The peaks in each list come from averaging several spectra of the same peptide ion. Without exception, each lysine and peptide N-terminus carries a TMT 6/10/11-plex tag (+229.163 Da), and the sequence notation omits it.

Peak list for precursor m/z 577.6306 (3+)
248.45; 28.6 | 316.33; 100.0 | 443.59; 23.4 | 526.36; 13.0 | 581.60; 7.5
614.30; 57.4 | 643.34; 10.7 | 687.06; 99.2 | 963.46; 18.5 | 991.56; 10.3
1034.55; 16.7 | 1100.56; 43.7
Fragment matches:
- 316.33: y5^2+
- 526.36: y9^2+
- 687.06: y12^2+
- 1100.56: b8
- 614.30: y5-NH3
- 963.46: y8-NH3
- 1034.55: y9-NH3
- 581.60: a3
- 248.45: b2^2+ or y6-H2O^3+
Rank 1: EHIAAYGEGNERR
ID confidence: highly likely, 90%
Other candidates: none
Matched intensity: 90% | Backbone bonds with an ion: 3 of 12 | Residues the ladder does not order: H2-A4, A5-E8, G9-R13

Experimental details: The sample is from Zea mays. Acquired with CID fragmentation. The fragment scans are low resolution (about ±0.5 m/z).